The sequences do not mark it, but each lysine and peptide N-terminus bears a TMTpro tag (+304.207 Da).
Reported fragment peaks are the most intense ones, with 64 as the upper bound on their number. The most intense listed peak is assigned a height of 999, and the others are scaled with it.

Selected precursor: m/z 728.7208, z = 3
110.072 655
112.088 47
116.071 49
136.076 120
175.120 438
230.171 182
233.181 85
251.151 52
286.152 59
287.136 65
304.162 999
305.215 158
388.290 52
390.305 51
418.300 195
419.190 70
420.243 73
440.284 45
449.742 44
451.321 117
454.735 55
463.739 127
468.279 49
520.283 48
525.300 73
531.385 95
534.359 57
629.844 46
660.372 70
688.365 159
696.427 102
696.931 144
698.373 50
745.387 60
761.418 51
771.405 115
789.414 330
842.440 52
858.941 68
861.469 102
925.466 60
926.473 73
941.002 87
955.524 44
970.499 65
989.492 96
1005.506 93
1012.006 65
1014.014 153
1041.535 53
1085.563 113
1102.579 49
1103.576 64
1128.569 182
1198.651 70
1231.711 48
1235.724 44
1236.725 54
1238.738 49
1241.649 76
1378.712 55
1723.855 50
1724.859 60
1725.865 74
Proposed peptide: YGYTHLSAGELLRDER
Confidence: confident
Could also be: nothing close
Modifications: only the fixed ones
Molecular formula: C90[13C]7H151N25[15N]2O30
Bond coverage: 9 of 15
Taxon: Mus musculus
Order taken from the database: S7-R13
Interpreted peaks:
110.072,immonium H
112.088,immonium R-NH3
136.076,immonium Y
175.120,y1
251.151,int. HL
286.152,y2-H2O
287.136,y2-NH3
304.162,y2
305.215,whole tag
419.190,y3
440.284,a1
454.735,b5-H2O(2+)
463.739,b5(2+)
468.279,b1
520.283,b6(2+)
525.300,b2
629.844,y11(2+)
660.372,a3
688.365,b3
698.373,y12(2+)
761.418,a4
771.405,b4-H2O
789.414,b4
858.941,y15(2+)
926.473,b5
941.002,b14(2+)
970.499,y8-NH3
1041.535,y9-NH3
1128.569,y10-NH3
1241.649,y11-NH3
1378.712,y12-NH3

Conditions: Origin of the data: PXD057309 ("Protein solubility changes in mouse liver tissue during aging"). Taxon: Mus musculus. The sample was digested using trypsin. Instrument: Orbitrap Exploris 480, HCD.